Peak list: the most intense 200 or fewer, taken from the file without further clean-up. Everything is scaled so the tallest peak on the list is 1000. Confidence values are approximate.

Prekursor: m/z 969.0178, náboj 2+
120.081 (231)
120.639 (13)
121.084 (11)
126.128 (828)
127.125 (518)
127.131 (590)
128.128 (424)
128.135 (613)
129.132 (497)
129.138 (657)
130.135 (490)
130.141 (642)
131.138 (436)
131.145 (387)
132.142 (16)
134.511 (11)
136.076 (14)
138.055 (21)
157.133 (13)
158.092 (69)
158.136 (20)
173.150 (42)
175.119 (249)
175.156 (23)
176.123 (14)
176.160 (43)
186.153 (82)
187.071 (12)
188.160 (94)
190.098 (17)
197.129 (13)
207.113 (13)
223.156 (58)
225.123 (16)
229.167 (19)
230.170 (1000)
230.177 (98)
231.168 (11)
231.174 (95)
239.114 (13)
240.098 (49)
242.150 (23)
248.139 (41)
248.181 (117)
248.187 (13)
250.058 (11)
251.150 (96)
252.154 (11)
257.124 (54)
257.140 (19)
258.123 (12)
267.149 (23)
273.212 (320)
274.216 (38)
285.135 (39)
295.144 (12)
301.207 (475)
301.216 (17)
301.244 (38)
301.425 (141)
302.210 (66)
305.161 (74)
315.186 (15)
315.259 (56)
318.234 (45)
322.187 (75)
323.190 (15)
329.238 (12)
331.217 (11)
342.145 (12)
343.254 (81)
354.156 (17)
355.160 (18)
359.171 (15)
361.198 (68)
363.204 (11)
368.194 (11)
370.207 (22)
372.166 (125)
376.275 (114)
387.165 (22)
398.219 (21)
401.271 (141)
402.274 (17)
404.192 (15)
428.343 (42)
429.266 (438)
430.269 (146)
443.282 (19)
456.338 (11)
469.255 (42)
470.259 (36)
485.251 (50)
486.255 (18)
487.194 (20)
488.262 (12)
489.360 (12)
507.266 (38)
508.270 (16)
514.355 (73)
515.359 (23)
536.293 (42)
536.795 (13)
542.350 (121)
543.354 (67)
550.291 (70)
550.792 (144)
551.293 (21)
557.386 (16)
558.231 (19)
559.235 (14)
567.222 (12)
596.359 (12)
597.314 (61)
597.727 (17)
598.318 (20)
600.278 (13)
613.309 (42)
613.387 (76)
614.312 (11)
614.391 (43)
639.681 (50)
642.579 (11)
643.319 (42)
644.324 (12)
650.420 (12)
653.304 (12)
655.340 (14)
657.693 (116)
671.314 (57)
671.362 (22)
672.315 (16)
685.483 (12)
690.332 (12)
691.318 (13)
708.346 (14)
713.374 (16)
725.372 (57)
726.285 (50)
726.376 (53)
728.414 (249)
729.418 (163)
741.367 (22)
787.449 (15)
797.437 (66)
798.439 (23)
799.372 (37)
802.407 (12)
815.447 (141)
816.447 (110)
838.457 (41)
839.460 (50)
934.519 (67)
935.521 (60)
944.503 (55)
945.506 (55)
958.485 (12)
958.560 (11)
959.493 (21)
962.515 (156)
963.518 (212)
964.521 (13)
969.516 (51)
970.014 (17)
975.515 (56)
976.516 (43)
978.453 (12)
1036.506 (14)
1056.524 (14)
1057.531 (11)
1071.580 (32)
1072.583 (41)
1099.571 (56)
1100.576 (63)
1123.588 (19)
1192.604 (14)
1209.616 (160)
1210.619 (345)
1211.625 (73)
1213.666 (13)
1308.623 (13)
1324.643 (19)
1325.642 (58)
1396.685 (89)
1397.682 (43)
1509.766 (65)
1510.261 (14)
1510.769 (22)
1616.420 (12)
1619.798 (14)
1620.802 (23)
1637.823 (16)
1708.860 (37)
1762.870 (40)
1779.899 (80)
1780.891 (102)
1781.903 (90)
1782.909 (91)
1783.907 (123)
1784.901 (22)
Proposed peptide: [+229.1629]-AQLADSFHLQQFFR
Probability correct: 99%
Calculated monoisotopic mass: 1936.0158 Da
Mass error: +2.7 ppm
Matched intensity: 74%
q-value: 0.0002
From protein: Spectrin alpha chain, non-erythrocytic 1 (Sptan1, P16546)
Organism: Mus musculus
Measured neutral mass: 1936.021 Da
Residues the ladder does not order: none
Fragment annotation: y1 175.119; y2 322.187; y3 469.255; y4 597.314; y5 725.372; y6 838.457; y7 975.515; y7^2+ 488.262; y9 1209.616; y10 1324.643; b1 301.207; b2 429.266; b3 542.350; b4 613.387; b5 728.414; b6 815.447; b7 962.515; b8 1099.571; b8^2+ 550.291; y1-NH3 158.092; y2-NH3 305.161; y5-NH3 708.346; y7-NH3 958.485; y13-NH3 1619.798; b4-NH3 596.359; b6-H2O 797.437; b7-H2O 944.503; a1 273.212; a2 401.271; a3 514.355; a6 787.449; a7 934.519; a8 1071.580; AD internal 187.071; HL-CO internal 223.156; QL internal 242.150; HL internal 251.150; QQ internal 257.124; FH-CO internal 257.140; FF-CO internal 267.149; FH internal 285.135; FF internal 295.144; SFH-H2O internal 354.156; LQQ internal 370.207; SFH internal 372.166; FHL internal 398.219; QQF internal 404.192; SFHL internal 485.251; DSFH internal 487.194; HLQQ internal 507.266; Imm-F 120.081; cleaved tag 230.170; reporter ion 126.128; reporter ion 127.125; reporter ion 127.131; reporter ion 128.128; reporter ion 128.135; reporter ion 129.132; reporter ion 129.138; reporter ion 130.135; reporter ion 130.141; reporter ion 131.138; reporter ion 131.145; Imm-F M+1 121.084; reporter ion M+1 132.142; y1 M+1 176.123; cleaved tag M+1 231.174; HL internal M+1 252.154; a1 M+1 274.216; y2 M+1 323.190; a2 M+1 402.274; b2 M+1 430.269; SFHL internal M+1 486.255; HLQQ internal M+1 508.270; a3 M+1 515.359; b3 M+1 543.354; y4 M+1 598.318; b4 M+1 614.391; y5 M+1 726.376; b5 M+1 729.418; b6-H2O M+1 798.439; b6 M+1 816.447; a7 M+1 935.521; b7-H2O M+1 945.506; y7 M+1 976.516; a8 M+1 1072.583; b8 M+1 1100.576; y13-NH3 M+1 1620.802

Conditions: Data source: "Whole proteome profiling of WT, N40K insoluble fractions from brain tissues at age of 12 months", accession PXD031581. Source species: Mus musculus. Sample details: run type: fraction series; material: hippocampus; time: 12 months of age; extract: RIPA-insoluble fraction (8 M urea, 2% SDS); tmt mix: wild type and N40K transgenic; fraction: 28. Proteolytic enzyme: trypsin. Fragmentation by HCD; spectra measured on Q Exactive HF.